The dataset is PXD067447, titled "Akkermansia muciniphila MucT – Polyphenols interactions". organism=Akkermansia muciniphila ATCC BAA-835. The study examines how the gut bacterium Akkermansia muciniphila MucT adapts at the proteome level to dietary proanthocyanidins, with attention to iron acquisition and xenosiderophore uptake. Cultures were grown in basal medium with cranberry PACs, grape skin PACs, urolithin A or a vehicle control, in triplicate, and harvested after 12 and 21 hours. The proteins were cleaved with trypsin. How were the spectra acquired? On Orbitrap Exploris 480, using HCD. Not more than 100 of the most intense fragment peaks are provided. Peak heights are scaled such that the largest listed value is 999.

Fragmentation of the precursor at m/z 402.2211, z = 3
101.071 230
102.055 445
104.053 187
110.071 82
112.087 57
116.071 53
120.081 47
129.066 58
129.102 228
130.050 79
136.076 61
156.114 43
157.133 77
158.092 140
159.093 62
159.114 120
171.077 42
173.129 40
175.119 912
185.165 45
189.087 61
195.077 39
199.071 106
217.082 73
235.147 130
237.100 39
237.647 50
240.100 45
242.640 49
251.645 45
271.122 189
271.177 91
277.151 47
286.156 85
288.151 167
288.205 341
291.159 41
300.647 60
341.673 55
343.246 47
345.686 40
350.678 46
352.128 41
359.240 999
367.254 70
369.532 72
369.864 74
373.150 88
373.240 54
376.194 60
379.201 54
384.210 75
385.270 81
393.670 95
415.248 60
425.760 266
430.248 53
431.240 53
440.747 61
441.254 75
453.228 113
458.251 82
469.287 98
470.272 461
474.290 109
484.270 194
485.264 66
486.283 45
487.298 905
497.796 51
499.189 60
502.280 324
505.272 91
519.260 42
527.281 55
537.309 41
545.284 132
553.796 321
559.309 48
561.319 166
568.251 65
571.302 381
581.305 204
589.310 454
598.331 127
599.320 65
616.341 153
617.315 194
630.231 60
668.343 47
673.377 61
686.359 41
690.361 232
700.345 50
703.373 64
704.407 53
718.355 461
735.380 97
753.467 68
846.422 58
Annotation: [(175.119, "y1 +R"), (288.205, "y2 +I"), (359.240, "y3 +A"), (487.298, "y4 +Q"), (616.341, "y5 +E"), (703.373, "y6 +S"), (537.309, "y9++ +RLT"), (288.151, "b2 +MR"), (502.280, "b4 +LT"), (251.645, "b4++"), (589.310, "b5 +S"), (718.355, "b6 +E"), (158.092, "y1-NH3"), (271.177, "y2-NH3"), (469.287, "y4-H2O"), (470.272, "y4-NH3"), (598.331, "y5-H2O"), (599.320, "y5-NH3"), (271.122, "b2-NH3"), (384.210, "b3-NH3"), (484.270, "b4-H2O"), (242.640, "b4-H2O++"), (571.302, "b5-H2O"), (286.156, "b5-H2O++"), (700.345, "b6-H2O"), (350.678, "b6-H2O++"), (373.240, "a3"), (561.319, "a5"), (690.361, "a6"), (171.077, "int. TS-H2O"), (189.087, "int. TS"), (199.071, "int. SE-H2O"), (217.082, "int. SE"), (101.071, "imm. Q"), (102.055, "imm. E"), (104.053, "imm. M"), (112.087, "imm. R-NH3")]
Peptide: MRLTSEQAIR - very high, 99%
Mods: none
Chemical formula: C49H89N17O16S
Mass error: +1.7 ppm
Explained intensity: 63%
Backbone bonds with an ion: 8 of 9
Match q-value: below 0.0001
Residues whose order the peaks leave open: L3-T4